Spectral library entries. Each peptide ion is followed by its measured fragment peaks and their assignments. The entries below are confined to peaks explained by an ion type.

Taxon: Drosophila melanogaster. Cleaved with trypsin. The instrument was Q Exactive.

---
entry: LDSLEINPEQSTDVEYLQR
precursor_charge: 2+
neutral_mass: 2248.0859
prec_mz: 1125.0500
m_z: [201.12, 229.12, 298.14, 303.18, 316.15, 330.16, 411.22, 416.26, 445.19, 540.27, 558.27, 579.33, 671.37, 708.36, 732.85, 807.44, 1110.54, 1221.55, 1238.58, 1464.69, 1578.71]
I: [14, 5, 9, 5, 19, 11, 6, 9, 28, 22, 21, 10, 7, 8, 10, 14, 26, 10, 9, 100, 33]
annotation: ["a2", "b2", "b3-18", "y2", "b3", "internal-SLE", "b4-18", "y3", "internal-DSLE", "b5-18", "b5", "y4", "b6", "y5", "y12(2+)", "y6", "y9", "y10-17", "y10", "y12", "y13"]
Assignment confidence: 99%

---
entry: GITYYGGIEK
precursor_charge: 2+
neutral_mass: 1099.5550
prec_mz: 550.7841
m_z: [129.10, 130.09, 136.08, 143.12, 147.11, 171.11, 254.15, 258.14, 272.16, 276.15, 503.28, 580.28, 666.34, 829.41, 913.42, 930.45]
I: [15, 6, 16, 100, 15, 27, 13, 5, 15, 10, 33, 13, 73, 26, 18, 24]
annotation: ["y1-18", "y1-17", "imm. Y", "a2", "y1", "b2", "b3-18", "y2-18", "b3", "y2", "y5", "b5-18", "y6", "y7", "y8-17", "y8"]
Assignment confidence: 99%

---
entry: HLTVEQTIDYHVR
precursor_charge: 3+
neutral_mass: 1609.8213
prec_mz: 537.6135
m_z: [101.07, 110.07, 112.09, 136.08, 175.12, 223.15, 251.15, 274.19, 451.26, 574.31, 580.30, 689.34, 802.42, 903.47]
I: [37, 100, 12, 50, 53, 18, 45, 13, 12, 58, 34, 97, 47, 24]
annotation: ["imm. Q", "imm. H", "imm. R-17", "imm. Y", "y1", "a2", "b2", "y2", "b4", "y4", "b5", "y5", "y6", "y7"]
Assignment confidence: 99%

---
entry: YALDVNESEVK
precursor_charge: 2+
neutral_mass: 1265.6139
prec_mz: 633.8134
m_z: [129.10, 130.09, 136.08, 147.11, 157.13, 185.13, 201.12, 207.11, 216.10, 229.12, 235.11, 244.09, 246.18, 300.15, 329.15, 348.19, 357.21, 462.26, 516.77, 591.30, 688.32, 705.34, 804.41, 902.42, 919.44, 1015.50, 1032.52, 1103.55]
I: [2, 2, 100, 5, 6, 3, 2, 92, 2, 8, 73, 6, 10, 7, 2, 2, 1, 14, 2, 5, 2, 46, 39, 4, 59, 3, 65, 21]
annotation: ["y1-18", "y1-17", "imm. Y", "y1", "internal-AL-28", "internal-AL", "internal-LD-28", "a2", "internal-NE-28", "internal-LD", "b2", "internal-NE", "y2", "internal-ALD", "internal-DVN", "b3", "y3-18", "y4", "y9(2+)", "y5", "y6-17", "y6", "y7", "y8-17", "y8", "y9-17", "y9", "y10"]
Assignment confidence: 99%